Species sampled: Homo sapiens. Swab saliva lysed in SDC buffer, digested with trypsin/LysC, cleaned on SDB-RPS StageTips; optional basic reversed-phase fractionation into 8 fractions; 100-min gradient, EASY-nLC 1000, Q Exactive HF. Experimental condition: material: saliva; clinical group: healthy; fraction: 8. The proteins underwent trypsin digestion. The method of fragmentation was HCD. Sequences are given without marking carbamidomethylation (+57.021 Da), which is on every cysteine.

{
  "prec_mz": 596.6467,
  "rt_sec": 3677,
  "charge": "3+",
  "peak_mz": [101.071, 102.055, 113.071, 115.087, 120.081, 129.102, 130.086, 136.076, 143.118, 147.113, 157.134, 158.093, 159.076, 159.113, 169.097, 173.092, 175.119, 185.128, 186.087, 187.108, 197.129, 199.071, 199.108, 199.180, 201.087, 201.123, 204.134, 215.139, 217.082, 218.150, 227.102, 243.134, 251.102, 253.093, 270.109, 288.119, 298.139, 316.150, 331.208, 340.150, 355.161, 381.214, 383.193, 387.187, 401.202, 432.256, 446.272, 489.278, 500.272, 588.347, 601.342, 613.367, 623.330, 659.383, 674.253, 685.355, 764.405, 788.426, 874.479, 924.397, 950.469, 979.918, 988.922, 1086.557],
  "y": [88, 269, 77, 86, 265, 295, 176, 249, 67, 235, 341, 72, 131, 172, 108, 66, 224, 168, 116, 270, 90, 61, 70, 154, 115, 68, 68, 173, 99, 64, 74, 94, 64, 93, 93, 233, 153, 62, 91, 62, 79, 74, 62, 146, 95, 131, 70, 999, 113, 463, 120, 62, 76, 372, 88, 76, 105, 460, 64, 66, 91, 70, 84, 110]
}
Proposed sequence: VSEALGQGTR[+0.9840]EAVGTGVR [confident]
Modifications: citrullination on R10
Mass error: +0.5 ppm
Matched intensity: 62%
Protein: Dermokine (DMKN, Q6E0U4)
Residues: 67-84
Observed mass: 1786.918 Da
Stretches of unproven order: V1-S2, G6-Q7, G8-R10, G16-V17
Marked peaks: y1 = 175.119 | y3 = 331.208 | y4 = 432.256 | y5 = 489.278 | y6 = 588.347 | y7 = 659.383 | y8 = 788.426 | b2 = 187.108 | b3 = 316.150 | b4 = 387.187 | b5 = 500.272 | b7 = 685.355 | y1-NH3 = 158.093 | y11-NH3 = 1086.557 | b2-H2O = 169.097 | b3-H2O = 298.139 | a2 = 159.113 | internal AL-CO = 157.134 | internal GT = 159.076 | internal EA-CO = 173.092 | internal AL = 185.128 | internal GQ = 186.087 | internal SE-H2O = 199.071 | internal EA = 201.087 | internal SE = 217.082 | internal SEA-H2O = 270.109 | internal SEA = 288.119 | internal SEAL = 401.202 | imm. Q = 101.071 | imm. E = 102.055